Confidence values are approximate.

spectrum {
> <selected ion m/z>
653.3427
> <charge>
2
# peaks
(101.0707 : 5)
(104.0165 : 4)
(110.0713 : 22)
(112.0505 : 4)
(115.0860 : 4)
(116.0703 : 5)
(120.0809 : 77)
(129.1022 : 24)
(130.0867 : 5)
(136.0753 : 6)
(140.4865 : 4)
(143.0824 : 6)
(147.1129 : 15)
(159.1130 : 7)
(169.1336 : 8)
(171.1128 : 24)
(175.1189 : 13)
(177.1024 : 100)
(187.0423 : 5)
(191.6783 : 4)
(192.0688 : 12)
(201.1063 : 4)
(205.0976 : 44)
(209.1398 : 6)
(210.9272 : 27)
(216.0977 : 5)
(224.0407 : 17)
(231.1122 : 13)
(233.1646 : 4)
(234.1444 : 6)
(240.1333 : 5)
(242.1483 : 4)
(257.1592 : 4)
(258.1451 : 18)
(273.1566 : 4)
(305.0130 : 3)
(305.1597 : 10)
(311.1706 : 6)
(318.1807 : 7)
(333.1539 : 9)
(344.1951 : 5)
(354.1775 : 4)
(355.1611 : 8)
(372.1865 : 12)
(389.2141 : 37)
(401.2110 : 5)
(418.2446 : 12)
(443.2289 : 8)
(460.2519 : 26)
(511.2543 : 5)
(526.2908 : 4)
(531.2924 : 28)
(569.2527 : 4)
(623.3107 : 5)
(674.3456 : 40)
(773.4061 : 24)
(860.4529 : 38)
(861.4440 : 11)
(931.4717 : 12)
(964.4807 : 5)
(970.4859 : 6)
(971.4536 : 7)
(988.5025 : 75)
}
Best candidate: GFIGASVE[Methyl]AANQK (90%)
Modifications: methylation on E8
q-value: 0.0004
Protein's organism: Bacillus subtilis
Measured neutral mass: 1304.671 Da
Stretches of unproven order: G1-F2, N11-Q12
Interpreted peaks: 147.1129 -> y1, 389.2141 -> y3, 460.2519 -> y4, 531.2924 -> y5, 674.3456 -> y6, 773.4061 -> y7, 860.4529 -> y8, 931.4717 -> y9, 988.5025 -> y10, 205.0976 -> b2, 318.1807 -> b3, 129.1022 -> y1-18, 130.0867 -> y1-17, 257.1592 -> y2-18, 258.1451 -> y2-17, 372.1865 -> y3-17, 443.2289 -> y4-17, 970.4859 -> y10-18, 177.1024 -> a2, 115.0860 -> int(AA-28), 143.0824 -> int(AA), 171.1128 -> int(IG), 216.0977 -> int(GAS), 242.1483 -> int(IGA), 101.0707 -> Q immonium, 120.0809 -> F immonium

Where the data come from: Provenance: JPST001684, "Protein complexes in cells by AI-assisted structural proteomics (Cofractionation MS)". The sample is from Bacillus subtilis subsp. subtilis str. 168. The proteins underwent trypsin digestion. The experiment used Q Exactive as its mass spectrometer.